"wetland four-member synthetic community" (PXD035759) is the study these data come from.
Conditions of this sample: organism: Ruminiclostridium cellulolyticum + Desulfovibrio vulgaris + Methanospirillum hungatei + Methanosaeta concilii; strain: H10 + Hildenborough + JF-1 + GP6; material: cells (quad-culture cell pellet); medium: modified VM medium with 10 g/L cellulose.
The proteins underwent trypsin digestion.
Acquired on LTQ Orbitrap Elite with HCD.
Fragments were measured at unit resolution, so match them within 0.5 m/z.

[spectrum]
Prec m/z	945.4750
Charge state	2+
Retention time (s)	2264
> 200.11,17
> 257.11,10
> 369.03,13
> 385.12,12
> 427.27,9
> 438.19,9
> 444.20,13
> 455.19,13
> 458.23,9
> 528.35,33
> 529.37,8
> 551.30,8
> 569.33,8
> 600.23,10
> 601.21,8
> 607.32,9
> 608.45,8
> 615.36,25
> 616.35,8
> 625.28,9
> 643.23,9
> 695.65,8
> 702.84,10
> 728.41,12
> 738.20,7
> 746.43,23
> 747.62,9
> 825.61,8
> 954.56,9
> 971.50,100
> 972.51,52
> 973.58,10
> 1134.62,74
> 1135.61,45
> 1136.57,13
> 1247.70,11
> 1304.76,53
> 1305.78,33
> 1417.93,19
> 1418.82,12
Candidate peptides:
1) AQGSELGIYPQMSPNGIK (high, 99%)
Modifications: none; Calculated monoisotopic mass: 1888.9353 Da; Organism: Ruminiclostridium cellulolyticum
Assignments:
  528.35 y5
  746.43 y7
  971.50 y9
  1134.62 y10
  1247.70 y11
  1304.76 y12
  1417.93 y13
  200.11 b2
  257.11 b3
  643.23 b7
  954.56 y9-NH3
  455.19 b5-H2O
  569.33 b6-NH3
  625.28 b7-H2O
  615.36 y6 or a7
  728.41 a8 or y7-H2O
  529.37 y5 iso1
  747.62 y7 iso1
  972.51 y9 iso1
  1135.61 y10 iso1
  1305.78 y12 iso1
  1418.82 y13 iso1